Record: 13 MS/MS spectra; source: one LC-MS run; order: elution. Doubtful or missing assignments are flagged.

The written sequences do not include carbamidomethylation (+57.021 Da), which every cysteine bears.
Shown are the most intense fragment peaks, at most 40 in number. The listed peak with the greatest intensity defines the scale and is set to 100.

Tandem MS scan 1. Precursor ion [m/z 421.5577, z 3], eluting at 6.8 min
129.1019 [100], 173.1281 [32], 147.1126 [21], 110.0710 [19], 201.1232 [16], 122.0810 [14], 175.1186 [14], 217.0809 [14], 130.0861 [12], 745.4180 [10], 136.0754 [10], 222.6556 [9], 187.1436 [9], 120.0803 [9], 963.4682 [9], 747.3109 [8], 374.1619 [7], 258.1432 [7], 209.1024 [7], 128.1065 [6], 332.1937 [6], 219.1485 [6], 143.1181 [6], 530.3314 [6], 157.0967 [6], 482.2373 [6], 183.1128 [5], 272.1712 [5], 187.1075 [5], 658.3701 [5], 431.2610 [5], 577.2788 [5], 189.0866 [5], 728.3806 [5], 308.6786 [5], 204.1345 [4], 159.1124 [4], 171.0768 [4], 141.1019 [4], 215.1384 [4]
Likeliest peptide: VTVGSNKATEEK (90%)
Calculated monoisotopic mass: 1261.6514 Da | Intensity explained: 49% | Order taken from the database: V1-T2, G4-K7, A8-E11
Assignments: 129.10: y1-H2O+, 130.09: y1-NH3+, 147.11: y1+, 173.13: a2+, 183.11: b2-H2O+, 201.12: b2+, 258.14: y2-H2O+, 482.24: y9++, 577.28: y5+, 963.47: y9+

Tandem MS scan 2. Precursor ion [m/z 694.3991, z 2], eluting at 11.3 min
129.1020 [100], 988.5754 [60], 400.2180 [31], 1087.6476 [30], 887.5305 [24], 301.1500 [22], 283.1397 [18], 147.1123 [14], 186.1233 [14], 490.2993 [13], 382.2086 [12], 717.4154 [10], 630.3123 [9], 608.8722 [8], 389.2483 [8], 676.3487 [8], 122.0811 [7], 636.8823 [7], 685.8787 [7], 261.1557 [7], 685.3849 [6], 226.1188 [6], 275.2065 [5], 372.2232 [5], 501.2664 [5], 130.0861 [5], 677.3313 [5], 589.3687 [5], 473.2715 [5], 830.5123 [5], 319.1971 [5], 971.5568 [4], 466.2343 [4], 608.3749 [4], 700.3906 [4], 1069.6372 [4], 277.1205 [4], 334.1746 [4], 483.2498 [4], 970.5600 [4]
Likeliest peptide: DGKVTGIQVTNKK (99%)
Calculated monoisotopic mass: 1386.7831 Da | Intensity explained: 87% | Order taken from the database: none
Assignments: 129.10: y1-H2O+, 130.09: y1-NH3+, 147.11: y1+, 186.12: int GK, 275.21: y2+, 283.14: b3-H2O+, 301.15: b3+, 372.22: y3-NH3+, 382.21: b4-H2O+, 389.25: y3+, 400.22: b4+, 473.27: y4-NH3+, 483.25: b5-H2O+, 490.30: y4+, 501.27: b5+, 589.37: y5+, 608.37: y11++, 636.88: y12++, 685.38: parent-H2O++, 685.88: parent-NH3++, 700.39: y6-NH3+, 717.42: y6+, 830.51: y7+, 887.53: y8+, 970.56: y9-H2O+, 971.56: y9-NH3+, 988.58: y9+, 1069.64: y10-H2O+, 1087.65: y10+

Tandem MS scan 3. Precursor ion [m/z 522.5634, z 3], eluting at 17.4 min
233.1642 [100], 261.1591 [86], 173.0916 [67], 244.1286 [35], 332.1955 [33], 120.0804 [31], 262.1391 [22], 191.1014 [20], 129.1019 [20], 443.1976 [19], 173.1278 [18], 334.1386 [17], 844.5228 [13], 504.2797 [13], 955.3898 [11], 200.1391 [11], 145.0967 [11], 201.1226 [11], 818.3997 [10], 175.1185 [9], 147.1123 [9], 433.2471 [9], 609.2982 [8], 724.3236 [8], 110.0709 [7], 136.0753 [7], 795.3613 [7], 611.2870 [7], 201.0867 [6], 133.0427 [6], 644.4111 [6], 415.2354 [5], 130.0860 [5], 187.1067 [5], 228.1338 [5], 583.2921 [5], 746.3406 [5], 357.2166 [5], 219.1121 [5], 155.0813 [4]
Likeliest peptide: GRDNPACADSEFAR (90%)
Calculated monoisotopic mass: 1564.6689 Da | Intensity explained: 16% | Order taken from the database: G1-N4, P5-A6, S10-A13
Assignments: 120.08: imm F, 133.04: imm C(cam), 175.12: y1+, 443.20: b4+, 583.29: a6+, 609.30: y5+, 611.29: b6+, 724.32: y6+, 795.36: y7+, 955.39: y8+

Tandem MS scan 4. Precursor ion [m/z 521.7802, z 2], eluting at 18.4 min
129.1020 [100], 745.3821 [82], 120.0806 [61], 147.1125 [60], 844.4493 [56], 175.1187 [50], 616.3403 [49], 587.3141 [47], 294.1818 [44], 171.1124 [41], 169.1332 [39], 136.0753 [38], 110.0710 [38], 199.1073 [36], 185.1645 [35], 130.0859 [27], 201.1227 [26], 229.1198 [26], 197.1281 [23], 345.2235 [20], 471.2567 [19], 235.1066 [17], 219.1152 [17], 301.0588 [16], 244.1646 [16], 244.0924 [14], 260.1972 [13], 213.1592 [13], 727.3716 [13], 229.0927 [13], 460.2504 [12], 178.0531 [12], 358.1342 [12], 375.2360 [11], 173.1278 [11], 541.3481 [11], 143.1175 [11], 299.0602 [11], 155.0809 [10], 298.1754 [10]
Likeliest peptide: TPVEGVDVAR (99%)
Calculated monoisotopic mass: 1041.5455 Da | Intensity explained: 33% | Order taken from the database: G5-V6, V8-A9
Assignments: 171.11: a2+, 175.12: y1+, 199.11: b2+, 298.18: b3+, 345.22: y3+, 460.25: y4+, 471.26: y9++, 616.34: y6+, 727.37: y7-H2O+, 745.38: y7+, 844.45: y8+

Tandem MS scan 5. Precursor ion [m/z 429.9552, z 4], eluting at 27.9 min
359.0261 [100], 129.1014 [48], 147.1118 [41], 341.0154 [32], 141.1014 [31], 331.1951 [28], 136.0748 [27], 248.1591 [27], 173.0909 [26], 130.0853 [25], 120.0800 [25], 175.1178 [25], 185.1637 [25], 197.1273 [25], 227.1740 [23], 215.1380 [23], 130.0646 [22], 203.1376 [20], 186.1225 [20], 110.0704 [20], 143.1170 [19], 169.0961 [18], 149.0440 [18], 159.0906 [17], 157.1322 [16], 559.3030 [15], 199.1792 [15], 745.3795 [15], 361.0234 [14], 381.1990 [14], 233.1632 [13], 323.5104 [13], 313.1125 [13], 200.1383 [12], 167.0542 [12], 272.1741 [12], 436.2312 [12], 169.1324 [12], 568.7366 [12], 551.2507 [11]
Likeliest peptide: AELDHDRDWSMITK (60%)
Assignments: 110.07: imm H, 129.10: y1-H2O+, 130.09: y1-NH3+, 147.11: y1+, 159.09: imm W, 173.09: a2+, 248.16: y2+

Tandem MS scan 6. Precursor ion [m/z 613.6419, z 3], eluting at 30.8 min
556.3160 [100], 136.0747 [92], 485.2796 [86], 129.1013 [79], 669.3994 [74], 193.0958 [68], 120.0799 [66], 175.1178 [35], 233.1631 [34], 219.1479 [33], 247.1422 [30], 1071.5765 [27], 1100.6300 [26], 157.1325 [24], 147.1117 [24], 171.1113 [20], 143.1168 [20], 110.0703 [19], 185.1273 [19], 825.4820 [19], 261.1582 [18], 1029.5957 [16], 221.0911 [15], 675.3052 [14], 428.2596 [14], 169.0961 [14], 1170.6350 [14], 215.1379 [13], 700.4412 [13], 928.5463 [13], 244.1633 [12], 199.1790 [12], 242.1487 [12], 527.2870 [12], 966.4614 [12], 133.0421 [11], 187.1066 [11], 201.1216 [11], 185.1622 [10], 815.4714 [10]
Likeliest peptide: GYDSCGVATLDQGVLKR (90%)
Calculated monoisotopic mass: 1837.8992 Da | Intensity explained: 26% | Order taken from the database: G1-Y2, D3-V7, Q12-K16
Assignments: 133.04: imm C(cam), 136.07: imm Y, 175.12: y1+, 193.10: a2+, 221.09: b2+, 700.44: y6+, 815.47: y7+, 928.55: y8+, 1029.60: y9+, 1100.63: y10+
Likely interfering peptide: VFLKPAAEGTGVIAGGPVR, charge 3, m/z 613.69; its peaks: 247.14: b2+, 428.26: y4+, 485.28: y5+, 556.32: y6+, 669.40: y7+, 1071.58: b11+, 1170.64: b12+

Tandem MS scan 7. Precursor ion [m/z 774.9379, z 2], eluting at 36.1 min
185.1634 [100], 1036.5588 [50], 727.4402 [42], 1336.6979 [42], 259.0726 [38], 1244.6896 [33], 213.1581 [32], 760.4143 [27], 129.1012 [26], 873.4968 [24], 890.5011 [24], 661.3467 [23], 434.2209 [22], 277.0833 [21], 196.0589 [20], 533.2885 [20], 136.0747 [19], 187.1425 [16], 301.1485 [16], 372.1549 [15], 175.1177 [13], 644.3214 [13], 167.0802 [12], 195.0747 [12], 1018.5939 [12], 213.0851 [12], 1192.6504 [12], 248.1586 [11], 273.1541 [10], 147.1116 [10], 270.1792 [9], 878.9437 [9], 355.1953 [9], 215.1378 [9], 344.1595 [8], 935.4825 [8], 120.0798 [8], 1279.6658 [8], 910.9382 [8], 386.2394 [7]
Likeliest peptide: VIGSGVYLVQVGETK (99%)
Calculated monoisotopic mass: 1547.8559 Da | Intensity explained: 56% | Order taken from the database: V1-I2, G5-V6, G12-E13
Assignments: 129.10: y1-H2O+, 136.07: imm Y, 147.11: y1+, 185.16: a2+, 213.16: b2+, 248.16: y2+, 270.18: b3+, 301.15: int GSGV, 434.22: y4+, 533.29: y5+, 644.32: y6-NH3+, 661.35: y6+, 760.41: y7+, 873.50: y8+, 1036.56: y9+, 1192.65: y11+, 1336.70: y13+
Likely interfering peptide: EM(ox)LLDAM(ox)ENPEKYPQLTIR, charge 3, m/z 775.05; its peaks: 175.12: y1+, 277.08: b2+, 727.44: y6+, 890.50: y7+, 1018.59: y8+, 1244.69: y10+

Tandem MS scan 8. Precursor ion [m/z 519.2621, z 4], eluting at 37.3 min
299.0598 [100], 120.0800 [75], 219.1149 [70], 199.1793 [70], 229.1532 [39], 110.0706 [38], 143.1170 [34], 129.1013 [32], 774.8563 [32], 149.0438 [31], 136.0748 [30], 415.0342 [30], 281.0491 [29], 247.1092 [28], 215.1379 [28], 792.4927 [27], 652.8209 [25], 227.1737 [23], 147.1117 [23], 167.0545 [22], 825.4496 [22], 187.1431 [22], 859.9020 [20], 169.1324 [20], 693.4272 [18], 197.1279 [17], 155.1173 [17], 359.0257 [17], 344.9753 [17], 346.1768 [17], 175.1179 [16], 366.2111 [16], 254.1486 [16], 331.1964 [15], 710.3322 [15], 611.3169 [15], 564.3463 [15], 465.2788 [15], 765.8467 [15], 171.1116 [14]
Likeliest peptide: LLEGIEDFRTEEGHGMLK (90%)
Calculated monoisotopic mass: 2073.0201 Da | Intensity explained: 33% | Order taken from the database: G4-I5, F8-L17
Assignments: 110.07: imm H, 120.08: imm F, 129.10: y1-H2O+, 147.11: y1+, 199.18: a2+, 227.17: b2+, 652.82: y11++, 710.33: y12++, 765.85: y13-H2O++, 774.86: y13++, 859.90: y15++

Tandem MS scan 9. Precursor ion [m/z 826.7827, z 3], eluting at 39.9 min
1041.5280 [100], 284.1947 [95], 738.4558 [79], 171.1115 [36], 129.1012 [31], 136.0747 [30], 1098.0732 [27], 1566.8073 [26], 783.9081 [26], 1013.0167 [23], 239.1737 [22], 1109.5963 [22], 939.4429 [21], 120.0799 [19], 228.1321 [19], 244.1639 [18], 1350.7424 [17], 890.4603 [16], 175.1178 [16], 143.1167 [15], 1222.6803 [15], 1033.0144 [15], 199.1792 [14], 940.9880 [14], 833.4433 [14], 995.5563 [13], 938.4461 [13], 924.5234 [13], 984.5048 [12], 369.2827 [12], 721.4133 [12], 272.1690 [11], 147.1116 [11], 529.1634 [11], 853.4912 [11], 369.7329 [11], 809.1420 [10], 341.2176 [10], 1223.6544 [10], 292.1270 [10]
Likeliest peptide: LGLLGGSTNVSEGALNAADPIRQPK (99%)
Calculated monoisotopic mass: 2477.3238 Da | Intensity explained: 76% | Order taken from the database: L1-G2, S11-E12, G13-A14, P20-Q23
Assignments: 129.10: y1-H2O+, 143.12: a2+, 147.11: y1+, 171.11: b2+, 228.13: int LN, 244.16: y2+, 284.19: b3+, 341.22: int GLLG, 369.73: y6++, 738.46: y6+, 783.91: y15++, 833.44: y16++, 853.49: y7+, 890.46: y17++, 924.52: y8+, 940.99: y18++, 984.50: y19++, 995.56: y9+, 1013.02: y20++, 1033.01: y21-NH3++, 1041.53: y21++, 1098.07: y22++, 1109.60: y10+, 1222.68: y11+, 1350.74: y13+, 1566.81: y15+

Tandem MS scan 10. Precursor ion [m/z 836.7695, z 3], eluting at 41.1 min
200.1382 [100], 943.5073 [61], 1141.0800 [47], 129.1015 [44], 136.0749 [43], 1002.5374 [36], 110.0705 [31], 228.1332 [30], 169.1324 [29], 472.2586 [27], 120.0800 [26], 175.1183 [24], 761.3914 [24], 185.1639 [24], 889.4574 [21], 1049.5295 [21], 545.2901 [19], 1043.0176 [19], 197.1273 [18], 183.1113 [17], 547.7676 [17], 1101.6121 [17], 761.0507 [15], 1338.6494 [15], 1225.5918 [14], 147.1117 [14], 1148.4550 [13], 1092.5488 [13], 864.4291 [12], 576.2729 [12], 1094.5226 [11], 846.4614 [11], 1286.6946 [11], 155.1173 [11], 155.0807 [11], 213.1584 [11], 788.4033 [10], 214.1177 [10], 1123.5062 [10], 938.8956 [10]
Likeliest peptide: NIPVGSTIHCIEMLPGKGAQMVR (90%)
Calculated monoisotopic mass: 2507.2811 Da | Intensity explained: 44% | Order taken from the database: N1-I2, G5-L14, G16-V22
Assignments: 110.07: imm H, 175.12: y1+, 200.14: a2+, 228.13: b2+, 472.26: y9++, 761.05: y21+++, 761.39: y21+++ isotope, 846.46: y8+, 943.51: y9+, 1043.02: y19++, 1092.55: y20++, 1141.08: y21++

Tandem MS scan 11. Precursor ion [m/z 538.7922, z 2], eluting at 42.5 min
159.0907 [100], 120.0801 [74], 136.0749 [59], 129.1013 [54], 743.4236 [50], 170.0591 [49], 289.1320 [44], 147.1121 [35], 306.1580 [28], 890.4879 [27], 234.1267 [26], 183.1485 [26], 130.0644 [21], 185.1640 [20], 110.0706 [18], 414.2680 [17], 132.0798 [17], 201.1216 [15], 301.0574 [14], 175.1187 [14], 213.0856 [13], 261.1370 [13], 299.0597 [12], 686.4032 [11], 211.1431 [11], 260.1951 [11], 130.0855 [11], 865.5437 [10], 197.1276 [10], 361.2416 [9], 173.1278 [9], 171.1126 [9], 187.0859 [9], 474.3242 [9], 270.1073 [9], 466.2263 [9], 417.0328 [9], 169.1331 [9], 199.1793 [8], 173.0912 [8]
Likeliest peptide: WFGPDLTIK (99%)
Calculated monoisotopic mass: 1075.5702 Da | Intensity explained: 48% | Order taken from the database: P4-D5
Assignments: 120.08: imm F, 129.10: y1-H2O+, 130.09: y1-NH3+, 147.11: y1+, 159.09: imm W, 213.09: int PD, 260.20: y2+, 270.11: int GPD, 306.16: a2+, 361.24: y3+, 474.32: y4+, 686.40: y6+, 743.42: y7+, 890.49: y8+

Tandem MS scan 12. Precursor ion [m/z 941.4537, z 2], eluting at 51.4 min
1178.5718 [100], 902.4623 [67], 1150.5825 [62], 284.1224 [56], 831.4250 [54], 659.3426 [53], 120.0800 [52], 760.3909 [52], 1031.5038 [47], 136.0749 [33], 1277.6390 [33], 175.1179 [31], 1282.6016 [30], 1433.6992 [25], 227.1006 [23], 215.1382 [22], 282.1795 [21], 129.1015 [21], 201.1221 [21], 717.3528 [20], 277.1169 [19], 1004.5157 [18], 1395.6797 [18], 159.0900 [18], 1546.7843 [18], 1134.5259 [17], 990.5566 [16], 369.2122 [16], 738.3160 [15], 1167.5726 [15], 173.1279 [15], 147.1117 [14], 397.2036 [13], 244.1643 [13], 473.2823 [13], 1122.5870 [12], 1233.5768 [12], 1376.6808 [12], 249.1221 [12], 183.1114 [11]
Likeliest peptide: VSGGWIDYSVLEQCLR (90%)
Calculated monoisotopic mass: 1880.9091 Da | Intensity explained: 15% | Order taken from the database: V1-W5, S9-L15
Assignments: 136.07: imm Y, 159.09: imm W, 175.12: y1+, 1004.52: y8+, 1167.57: y9+, 1282.60: y10+, 1395.68: y11+

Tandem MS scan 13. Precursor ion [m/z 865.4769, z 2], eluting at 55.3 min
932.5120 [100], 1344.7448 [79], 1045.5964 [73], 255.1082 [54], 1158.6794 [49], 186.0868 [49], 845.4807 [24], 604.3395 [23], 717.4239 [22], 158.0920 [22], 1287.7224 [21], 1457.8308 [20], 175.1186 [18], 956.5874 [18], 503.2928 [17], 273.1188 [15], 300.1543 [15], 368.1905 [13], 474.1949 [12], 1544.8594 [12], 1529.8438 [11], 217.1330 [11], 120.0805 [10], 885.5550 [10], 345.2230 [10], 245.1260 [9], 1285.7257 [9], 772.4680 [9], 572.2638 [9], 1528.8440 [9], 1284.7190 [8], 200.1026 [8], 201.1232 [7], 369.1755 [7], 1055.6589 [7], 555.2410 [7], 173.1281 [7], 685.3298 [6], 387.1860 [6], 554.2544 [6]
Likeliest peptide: NASLGELLSQLTSAGIR (99%)
Calculated monoisotopic mass: 1728.9370 Da | Intensity explained: 84% | Order taken from the database: N1-A2, S13-A14, G15-I16
Assignments: 158.09: a2+, 173.13: int SL-CO, 175.12: y1+, 186.09: b2+, 201.12: int SL, 245.13: a3+, 255.11: b3-H2O+, 273.12: b3+, 300.15: int LGE, 345.22: y3+, 368.19: b4-H2O+, 369.18: b4-NH3+, 387.19: int SLGE, 503.29: y5+, 554.25: b6-H2O+, 555.24: b6-NH3+, 572.26: b6+, 604.34: y6+, 717.42: y7+, 845.48: y8+, 932.51: y9+, 1045.60: y10+, 1158.68: y11+, 1287.72: y12+, 1344.74: y13+, 1457.83: y14+, 1544.86: y15+

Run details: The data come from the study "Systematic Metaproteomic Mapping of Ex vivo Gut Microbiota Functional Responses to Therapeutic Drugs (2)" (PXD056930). Sample details: organism: human gut metagenome; material: feces (ex vivo cultured gut microbiota). Peptides were produced with trypsin as the protease. The fragmentation method was HCD, and the measurements were made on Orbitrap Exploris 480.